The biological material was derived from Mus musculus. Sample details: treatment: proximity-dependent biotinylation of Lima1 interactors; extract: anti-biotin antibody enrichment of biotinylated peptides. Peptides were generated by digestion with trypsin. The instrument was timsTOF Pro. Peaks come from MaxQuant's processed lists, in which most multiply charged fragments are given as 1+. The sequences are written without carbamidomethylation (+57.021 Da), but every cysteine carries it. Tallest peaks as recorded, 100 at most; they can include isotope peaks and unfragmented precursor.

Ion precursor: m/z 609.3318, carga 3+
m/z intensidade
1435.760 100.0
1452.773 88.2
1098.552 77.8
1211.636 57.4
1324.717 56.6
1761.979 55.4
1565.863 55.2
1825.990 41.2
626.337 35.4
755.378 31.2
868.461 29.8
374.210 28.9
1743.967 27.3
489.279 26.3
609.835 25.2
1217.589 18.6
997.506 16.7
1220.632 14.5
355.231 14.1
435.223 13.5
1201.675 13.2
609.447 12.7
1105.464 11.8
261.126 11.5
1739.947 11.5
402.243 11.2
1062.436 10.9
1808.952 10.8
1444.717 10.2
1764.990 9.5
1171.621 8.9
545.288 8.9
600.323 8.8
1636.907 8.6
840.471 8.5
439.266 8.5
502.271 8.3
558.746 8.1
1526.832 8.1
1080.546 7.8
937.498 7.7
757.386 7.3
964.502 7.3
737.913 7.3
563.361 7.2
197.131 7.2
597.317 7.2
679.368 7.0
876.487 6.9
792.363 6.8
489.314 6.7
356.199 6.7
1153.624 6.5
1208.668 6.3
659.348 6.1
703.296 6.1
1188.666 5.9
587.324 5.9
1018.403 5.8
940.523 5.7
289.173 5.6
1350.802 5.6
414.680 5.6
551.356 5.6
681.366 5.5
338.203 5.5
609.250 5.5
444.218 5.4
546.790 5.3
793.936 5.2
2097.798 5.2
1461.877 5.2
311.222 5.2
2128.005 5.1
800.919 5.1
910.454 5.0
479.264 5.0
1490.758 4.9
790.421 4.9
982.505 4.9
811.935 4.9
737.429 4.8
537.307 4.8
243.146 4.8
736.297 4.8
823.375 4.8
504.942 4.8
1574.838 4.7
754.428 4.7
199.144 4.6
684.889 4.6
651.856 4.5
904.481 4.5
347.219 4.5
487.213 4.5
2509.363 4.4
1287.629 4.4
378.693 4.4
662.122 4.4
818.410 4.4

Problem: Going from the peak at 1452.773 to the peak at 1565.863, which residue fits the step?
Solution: Taking the difference yields 113.090, in agreement with leucine or isoleucine (L/I), residue mass 113.084.

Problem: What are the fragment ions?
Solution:
ion	m/z
b2+	261.126
internal-LIQ	355.231
b3-H2O+	356.199
b3+	374.210
y4+	402.243
y5+	489.279
b4+	502.271
b5-CH4SO+	551.356
y11-H2O++	597.317
y6+	626.337
y7+	755.378
y8+	868.461
b8-H2O+	940.523
y9+	997.506
y10-H2O+	1080.546
y10+	1098.552
y11+	1211.636
y12+	1324.717
y13-NH3+	1435.760
y13+	1452.773
y14+	1565.863
prec+	1825.990

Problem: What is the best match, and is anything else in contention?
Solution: M(+15.99)LIQILTELEHSGIGR
How sure: 0.99
Other possibilities: -

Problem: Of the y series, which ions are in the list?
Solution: y4, y5, y6, y7, y8, y9, y10, y11, y12, y13 and y14.

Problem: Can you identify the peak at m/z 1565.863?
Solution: m/z 1565.863: y14+, the last 14 residues (IQILTELEHSGIGR), charge 1+.